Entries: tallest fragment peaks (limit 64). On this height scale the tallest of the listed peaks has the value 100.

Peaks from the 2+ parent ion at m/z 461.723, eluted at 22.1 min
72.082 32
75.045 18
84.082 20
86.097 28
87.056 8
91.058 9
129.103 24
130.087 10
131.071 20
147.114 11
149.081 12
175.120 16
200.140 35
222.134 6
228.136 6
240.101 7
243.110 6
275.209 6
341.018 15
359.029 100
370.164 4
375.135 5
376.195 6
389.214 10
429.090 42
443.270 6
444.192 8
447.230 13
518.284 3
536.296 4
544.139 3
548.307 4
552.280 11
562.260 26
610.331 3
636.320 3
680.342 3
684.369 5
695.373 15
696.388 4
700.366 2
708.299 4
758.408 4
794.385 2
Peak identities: 175.120: y1, 389.214: y3, 552.280: y4, 680.342: y5, 794.385: y6, 243.110: b3, 72.082: imm(V), 87.056: imm(N)
Sequence: GANQYVDR, probability 90%
PTMs: none; Formula: C38H59N13O14; Backbone bonds with an ion: 5 of 7; From protein: Lysine decarboxylase-like protein, putative (PF3D7_0413700, Q8I1V0); Residues: 215-222; Taxon: Plasmodium falciparum; Neutral mass: 921.431 Da; Order taken from the database: G1-A2, V6-D7

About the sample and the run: In terms of species, the sample is from Plasmodium falciparum 3D7. Protease for the digest: trypsin. Instrument: Q Exactive HF-X; fragmentation: HCD.